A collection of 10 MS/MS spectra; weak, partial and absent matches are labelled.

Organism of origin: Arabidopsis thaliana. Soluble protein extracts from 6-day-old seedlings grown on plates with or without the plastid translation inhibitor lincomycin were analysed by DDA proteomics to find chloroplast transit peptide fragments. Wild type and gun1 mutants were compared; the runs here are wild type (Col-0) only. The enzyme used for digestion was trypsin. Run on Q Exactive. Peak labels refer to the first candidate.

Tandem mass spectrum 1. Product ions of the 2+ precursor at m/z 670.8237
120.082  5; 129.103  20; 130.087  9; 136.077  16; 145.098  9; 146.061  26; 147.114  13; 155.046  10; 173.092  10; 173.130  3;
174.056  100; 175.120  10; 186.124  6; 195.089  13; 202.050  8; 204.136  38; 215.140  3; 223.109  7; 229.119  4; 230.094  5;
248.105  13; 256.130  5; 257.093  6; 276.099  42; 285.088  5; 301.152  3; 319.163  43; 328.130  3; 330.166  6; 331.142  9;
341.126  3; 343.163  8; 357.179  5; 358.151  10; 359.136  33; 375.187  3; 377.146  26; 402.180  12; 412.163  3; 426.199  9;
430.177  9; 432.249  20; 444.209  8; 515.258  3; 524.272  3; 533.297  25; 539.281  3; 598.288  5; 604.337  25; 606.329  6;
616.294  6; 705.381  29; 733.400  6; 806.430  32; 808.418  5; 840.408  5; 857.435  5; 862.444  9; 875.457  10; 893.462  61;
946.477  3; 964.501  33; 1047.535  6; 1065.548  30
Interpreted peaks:
129.103  y1-H2O
130.087  y1-NH3
145.098  internal TA-CO
147.114  y1
173.092  internal TA
186.124  y2-H2O
204.136  y2
215.140  internal TI
229.119  internal ID
248.105  a2
276.099  b2
301.152  y3-H2O
319.163  y3
330.166  internal TID
359.136  b3-H2O
375.187  internal TTAT
377.146  b3
430.177  b4-H2O
432.249  y4
524.272  y11-H2O++
533.297  y5
604.337  y6
705.381  y7
806.430  y8
875.457  y9-H2O
893.462  y9
964.501  y10
1047.535  y11-H2O
1065.548  y11
Best hit: GW(+31.99)TASTTATIDGK, very likely, 90%
Matched intensity: 62%
Bonds covered: 11 of 12

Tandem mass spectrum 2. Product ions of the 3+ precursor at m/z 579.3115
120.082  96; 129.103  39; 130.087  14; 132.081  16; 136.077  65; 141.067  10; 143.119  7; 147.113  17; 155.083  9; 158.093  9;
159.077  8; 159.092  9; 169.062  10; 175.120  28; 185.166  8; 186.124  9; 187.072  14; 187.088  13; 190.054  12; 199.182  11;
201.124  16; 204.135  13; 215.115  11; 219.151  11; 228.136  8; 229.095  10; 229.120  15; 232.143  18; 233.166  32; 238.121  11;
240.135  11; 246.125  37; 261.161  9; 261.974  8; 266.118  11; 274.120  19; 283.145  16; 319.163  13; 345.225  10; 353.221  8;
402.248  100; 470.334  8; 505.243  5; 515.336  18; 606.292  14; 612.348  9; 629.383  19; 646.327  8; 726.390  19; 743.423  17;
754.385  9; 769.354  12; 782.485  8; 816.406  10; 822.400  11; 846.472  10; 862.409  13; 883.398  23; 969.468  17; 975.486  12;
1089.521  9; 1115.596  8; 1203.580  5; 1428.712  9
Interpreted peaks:
158.093  y1-NH3
159.077  a2
169.062  b2-H2O
175.120  y1
187.072  b2
215.115  y2-NH3
228.136  internal GIG
232.143  y2
345.225  y3
402.248  y4
515.336  y5
612.348  y6-NH3
629.383  y6
646.327  b6-H2O
726.390  y7-NH3
743.423  y7
862.409  b8-H2O
975.486  b9-H2O
1089.521  b10-H2O
1203.580  b11-H2O
Best hit: EGVIQHS(+27.99)TINNLGIGR, likely, 65% / EGVIQHST(+27.99)INNLGIGR, long shot, 20% / none of these, long shot, 15%

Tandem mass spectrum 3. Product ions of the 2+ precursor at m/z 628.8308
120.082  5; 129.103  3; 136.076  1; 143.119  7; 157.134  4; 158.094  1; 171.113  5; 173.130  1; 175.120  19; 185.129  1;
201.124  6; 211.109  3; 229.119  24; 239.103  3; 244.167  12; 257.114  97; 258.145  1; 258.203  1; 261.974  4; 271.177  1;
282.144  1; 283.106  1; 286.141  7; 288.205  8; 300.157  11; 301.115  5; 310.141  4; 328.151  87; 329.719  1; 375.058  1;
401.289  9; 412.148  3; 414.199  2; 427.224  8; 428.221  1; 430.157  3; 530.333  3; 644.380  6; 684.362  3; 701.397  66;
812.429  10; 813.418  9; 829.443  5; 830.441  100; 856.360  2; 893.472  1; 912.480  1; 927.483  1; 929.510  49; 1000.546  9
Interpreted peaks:
143.119  internal AV-CO
157.134  internal LA-CO
158.094  y1-NH3
171.113  internal AV
175.120  y1
185.129  internal LA
229.119  a2
239.103  b2-H2O
257.114  b2
271.177  y2-NH3
283.106  internal EGN-H2O
286.141  internal VEG
288.205  y2
300.157  a3
301.115  internal EGN
310.141  b3-H2O
328.151  b3
401.289  y3
414.199  internal GNEI
427.224  b4
430.157  internal EGNE
530.333  y4
644.380  y5
701.397  y6
812.429  y7-H2O
813.418  y7-NH3
830.441  y7
912.480  y8-NH3
929.510  y8
1000.546  y9
Best hit: (+27.99)-DLAVEGNEIIR, very likely, 85% / none of these, long shot, 15%
Matched intensity: 91%
Bonds covered: 9 of 10

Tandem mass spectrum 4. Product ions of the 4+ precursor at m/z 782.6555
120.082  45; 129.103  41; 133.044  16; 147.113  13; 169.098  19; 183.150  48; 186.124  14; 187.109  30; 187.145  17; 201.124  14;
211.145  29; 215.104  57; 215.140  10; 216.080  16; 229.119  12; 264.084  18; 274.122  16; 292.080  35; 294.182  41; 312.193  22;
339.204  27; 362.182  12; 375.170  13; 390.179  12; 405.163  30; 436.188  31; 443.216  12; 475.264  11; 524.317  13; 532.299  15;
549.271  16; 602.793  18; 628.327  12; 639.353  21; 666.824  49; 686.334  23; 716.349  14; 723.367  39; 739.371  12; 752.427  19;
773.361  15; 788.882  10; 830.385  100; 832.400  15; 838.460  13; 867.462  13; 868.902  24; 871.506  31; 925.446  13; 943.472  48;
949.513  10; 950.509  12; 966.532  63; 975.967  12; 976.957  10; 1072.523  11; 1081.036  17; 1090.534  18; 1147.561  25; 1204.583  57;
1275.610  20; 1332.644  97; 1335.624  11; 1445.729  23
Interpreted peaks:
120.082  F immonium
129.103  y1-H2O
133.044  C(cam) immonium
147.113  y1
183.150  internal PI-CO
186.124  internal GK
187.109  a2
187.145  internal LT-CO
201.124  internal DL-CO
211.145  internal PI
215.104  b2
215.140  internal LT
229.119  internal DL
264.084  internal C(+57.02)M-CO
274.122  internal IC(+57.02)
292.080  internal C(+57.02)M
294.182  internal PLT-H2O
312.193  internal PLT
339.204  internal PIQ
375.170  internal TIC(+57.02)
405.163  internal IC(+57.02)M
436.188  y3
443.216  b4
532.299  b10++
549.271  y4
602.793  y11++
628.327  b6
639.353  b12++
666.824  y13++
686.334  y5
716.349  internal PLTIC(+57.02)M
723.367  y14++
773.361  y6
788.882  y15++
830.385  y7
838.460  b8
868.902  y16++
925.446  y17++
943.472  y8
949.513  b9-NH3
950.509  b9-NH3 M+1
966.532  b9
975.967  y18++
1072.523  y9-H2O
1081.036  y20++
1090.534  y9
1147.561  y10
1204.583  y11
1275.610  y12
1332.644  y13
1445.729  y14
Best hit: VDLDGKPIQPLTIC(+57.02)MIGAGGFIGSHLC(+57.02)EK isolated at M+1, near certain, 99%
Matched intensity: 88%
Bonds covered: 23 of 28

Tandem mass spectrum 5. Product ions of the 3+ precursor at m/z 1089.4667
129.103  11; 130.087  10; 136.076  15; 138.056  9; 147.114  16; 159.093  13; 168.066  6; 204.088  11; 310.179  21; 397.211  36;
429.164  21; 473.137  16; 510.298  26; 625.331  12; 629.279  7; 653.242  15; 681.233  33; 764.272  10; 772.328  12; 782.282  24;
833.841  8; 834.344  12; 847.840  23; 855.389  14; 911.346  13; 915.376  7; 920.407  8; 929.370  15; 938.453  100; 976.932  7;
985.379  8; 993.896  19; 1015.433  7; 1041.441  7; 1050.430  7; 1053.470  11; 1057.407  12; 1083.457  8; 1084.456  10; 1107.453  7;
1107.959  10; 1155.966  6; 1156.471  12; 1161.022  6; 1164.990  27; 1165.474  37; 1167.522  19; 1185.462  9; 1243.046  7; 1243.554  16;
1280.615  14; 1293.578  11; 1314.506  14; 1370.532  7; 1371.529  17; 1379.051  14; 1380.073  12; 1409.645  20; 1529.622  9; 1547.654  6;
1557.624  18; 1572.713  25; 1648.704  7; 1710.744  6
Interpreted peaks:
129.103  y1-H2O
130.087  y1-NH3
136.076  Y immonium
147.114  y1
159.093  W immonium
310.179  y2
397.211  y3
429.164  internal DPSE
473.137  b4
510.298  y4
625.331  y5
629.279  internal PSEDIS
653.242  a6
681.233  b6
764.272  b7-H2O
782.282  b7
847.840  b14++
855.389  y14++
911.346  b8-H2O
929.370  b15++
938.453  y8
976.932  y16++
985.379  b16-NH3++
993.896  b16++
1050.430  b17++
1053.470  y9
1057.407  b9
1083.457  precursor-H2O+++
1107.453  b18++
1107.959  b18++ M+1
1155.966  b19-H2O++
1156.471  b19-NH3++
1161.022  y19-NH3++
1167.522  y10
1185.462  b10
1243.046  y20++
1243.554  y20++ M+1
1280.615  y11
1293.578  y21++
1314.506  b11
1370.532  b23-NH3++
1371.529  b12
1379.051  b23++
1409.645  y12
1529.622  a13
1557.624  b13
1572.713  y13
Best hit: C(+39.99)VDDAHTFQQEGWHYELNDPSEDISYK, likely, 70% / none of these, long shot, 30%

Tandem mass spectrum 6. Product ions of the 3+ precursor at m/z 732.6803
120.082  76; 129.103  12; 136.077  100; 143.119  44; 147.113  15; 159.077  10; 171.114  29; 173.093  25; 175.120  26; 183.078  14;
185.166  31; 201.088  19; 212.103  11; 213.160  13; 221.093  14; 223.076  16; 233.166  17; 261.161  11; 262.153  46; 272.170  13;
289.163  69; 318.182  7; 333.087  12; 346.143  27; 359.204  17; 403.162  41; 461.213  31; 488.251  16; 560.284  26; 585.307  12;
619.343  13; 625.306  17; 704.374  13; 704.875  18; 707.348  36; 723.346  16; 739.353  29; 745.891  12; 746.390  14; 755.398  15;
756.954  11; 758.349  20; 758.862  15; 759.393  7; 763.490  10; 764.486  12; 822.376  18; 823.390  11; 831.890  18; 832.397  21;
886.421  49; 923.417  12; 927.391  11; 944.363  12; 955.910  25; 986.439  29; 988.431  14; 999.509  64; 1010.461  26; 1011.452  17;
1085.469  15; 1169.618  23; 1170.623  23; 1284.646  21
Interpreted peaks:
120.082  F immonium
136.077  Y immonium
143.119  internal GL-CO
171.114  internal GL
173.093  a2
175.120  y1
183.078  b2-H2O
201.088  b2
221.093  internal YG
233.166  internal LF-CO
261.161  internal LF
272.170  y2
318.182  internal GLF
333.087  internal C(+57.02)N(+0.98)G
346.143  b3-H2O
359.204  y3
403.162  b4-H2O
488.251  y4
585.307  y10++
625.306  y5
739.353  y6
758.349  y13++
823.390  y14-NH3++
831.890  y14++
832.397  y14++ M+1
886.421  y7
999.509  y8
1011.452  b18++
1169.618  y10
1170.623  y10 M+1
1284.646  y11
Best hit: EAYGLFAC(+57.02)N(+0.98)GILFNHESPR, near certain, 99%
Matched intensity: 57%
Bonds covered: 13 of 18

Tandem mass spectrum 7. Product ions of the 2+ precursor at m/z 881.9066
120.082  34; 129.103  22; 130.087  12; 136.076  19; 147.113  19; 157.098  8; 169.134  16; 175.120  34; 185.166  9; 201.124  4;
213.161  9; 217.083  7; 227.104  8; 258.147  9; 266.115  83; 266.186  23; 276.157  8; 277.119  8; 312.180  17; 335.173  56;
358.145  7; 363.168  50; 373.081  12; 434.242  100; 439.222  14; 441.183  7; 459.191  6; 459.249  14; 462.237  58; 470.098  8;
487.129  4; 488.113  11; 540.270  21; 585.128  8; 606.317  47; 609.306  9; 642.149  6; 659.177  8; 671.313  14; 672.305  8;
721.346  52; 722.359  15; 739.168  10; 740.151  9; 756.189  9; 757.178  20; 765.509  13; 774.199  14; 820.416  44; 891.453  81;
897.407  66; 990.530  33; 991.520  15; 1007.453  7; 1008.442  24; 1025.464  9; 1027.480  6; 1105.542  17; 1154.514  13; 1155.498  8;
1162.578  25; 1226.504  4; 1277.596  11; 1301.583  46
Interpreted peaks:
120.082  F immonium
129.103  y1-H2O
130.087  y1-NH3
136.076  Y immonium
147.113  y1
258.147  y2-H2O
266.115  b3
276.157  y2
335.173  a4
358.145  internal PEM
363.168  b4
434.242  a5
439.222  y3
459.191  internal PEMT
462.237  b5
540.270  y4
609.306  b6
671.313  y5
897.407  y7
1007.453  y8-H2O
1008.442  y8-NH3
1025.464  y8
1154.514  y9
1301.583  y10
Best hit: (-18.01)-EGPPVFEQPEMTYEK, likely, 75% / none of these, long shot, 25%

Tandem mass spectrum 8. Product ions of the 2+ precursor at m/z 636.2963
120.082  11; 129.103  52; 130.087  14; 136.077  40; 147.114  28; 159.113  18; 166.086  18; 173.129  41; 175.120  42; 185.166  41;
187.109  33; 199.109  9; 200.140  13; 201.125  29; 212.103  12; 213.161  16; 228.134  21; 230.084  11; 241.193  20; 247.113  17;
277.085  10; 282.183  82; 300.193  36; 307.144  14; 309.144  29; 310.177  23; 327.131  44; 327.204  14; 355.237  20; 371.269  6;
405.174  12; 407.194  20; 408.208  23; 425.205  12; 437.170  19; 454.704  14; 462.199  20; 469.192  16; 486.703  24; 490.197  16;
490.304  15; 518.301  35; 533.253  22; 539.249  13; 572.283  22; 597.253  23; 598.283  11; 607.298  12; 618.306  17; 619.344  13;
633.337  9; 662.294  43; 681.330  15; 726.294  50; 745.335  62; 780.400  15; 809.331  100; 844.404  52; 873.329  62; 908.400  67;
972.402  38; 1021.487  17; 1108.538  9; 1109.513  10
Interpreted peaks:
159.113  a2
175.120  y1
187.109  b2
282.183  b3-H2O
300.193  b3
437.170  y6++
454.704  y7-CH4SO++
469.192  y3
486.703  y7++
597.253  y4
726.294  y5
809.331  y6-CH4SO
873.329  y6
908.400  y7-CH4SO
972.402  y7
1021.487  y8-CH4SO
Best hit: VSIVM(+15.99)EQMM(+31.99)R, toss-up, 50% / VSIVM(+15.99)EQM(+31.99)MR, toss-up, 40%

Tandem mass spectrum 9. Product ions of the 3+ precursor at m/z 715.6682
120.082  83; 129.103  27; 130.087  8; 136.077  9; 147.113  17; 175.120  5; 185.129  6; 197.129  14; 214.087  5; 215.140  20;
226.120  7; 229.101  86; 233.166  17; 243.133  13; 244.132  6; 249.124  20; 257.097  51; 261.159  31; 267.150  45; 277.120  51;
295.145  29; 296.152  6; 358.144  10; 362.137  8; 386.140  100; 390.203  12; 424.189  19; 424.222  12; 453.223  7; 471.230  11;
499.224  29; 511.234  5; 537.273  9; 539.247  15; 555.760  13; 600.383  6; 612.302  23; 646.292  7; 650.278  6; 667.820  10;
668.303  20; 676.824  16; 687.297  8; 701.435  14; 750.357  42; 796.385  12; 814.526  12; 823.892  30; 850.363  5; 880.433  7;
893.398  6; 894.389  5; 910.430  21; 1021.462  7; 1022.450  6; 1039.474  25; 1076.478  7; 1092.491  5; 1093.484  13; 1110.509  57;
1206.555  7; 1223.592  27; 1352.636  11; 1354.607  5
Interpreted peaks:
120.082  F immonium
129.103  y1-H2O
130.087  y1-NH3
136.077  Y immonium
147.113  y1
185.129  internal IA
215.140  internal LE-CO
229.101  a2
243.133  internal LE
244.132  y2-NH3
249.124  internal FE-CO
257.097  b2
261.159  y2
267.150  internal FF-CO
277.120  internal FE
295.145  internal FF
358.144  a3
386.140  b3
390.203  internal ELF
424.189  internal FFE
424.222  y3
471.230  a4
499.224  b4
511.234  y8-H2O++
537.273  internal ELFF
539.247  y4
555.760  y9++
612.302  y10++
646.292  b5
650.278  y5-H2O
667.820  y11-H2O++
668.303  y11-NH3++
676.824  y11++
750.357  y12++
796.385  y6
823.892  y13++
880.433  y14++
893.398  y7-NH3
910.430  y7
1021.462  y8-H2O
1022.450  y8-NH3
1039.474  y8
1092.491  y9-H2O
1093.484  y9-NH3
1110.509  y9
1223.592  y10
1352.636  y11
Best hit: C(+39.99)LELFFEIAENKEDYNK, likely, 75% / none of these, long shot, 25%

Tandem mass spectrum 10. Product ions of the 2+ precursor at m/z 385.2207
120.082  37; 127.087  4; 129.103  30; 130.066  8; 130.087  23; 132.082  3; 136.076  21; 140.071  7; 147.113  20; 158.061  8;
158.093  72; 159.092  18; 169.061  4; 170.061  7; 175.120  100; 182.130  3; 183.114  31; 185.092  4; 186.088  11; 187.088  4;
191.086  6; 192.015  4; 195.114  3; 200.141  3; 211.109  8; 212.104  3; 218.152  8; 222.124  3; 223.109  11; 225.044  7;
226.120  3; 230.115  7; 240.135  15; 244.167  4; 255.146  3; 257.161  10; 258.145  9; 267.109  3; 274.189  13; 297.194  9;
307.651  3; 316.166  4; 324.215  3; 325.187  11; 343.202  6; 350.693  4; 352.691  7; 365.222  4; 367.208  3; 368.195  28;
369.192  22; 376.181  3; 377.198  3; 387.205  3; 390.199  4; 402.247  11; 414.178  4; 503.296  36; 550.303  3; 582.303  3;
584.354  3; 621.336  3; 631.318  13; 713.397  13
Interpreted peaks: no assignments
Best hit: no peptide assigned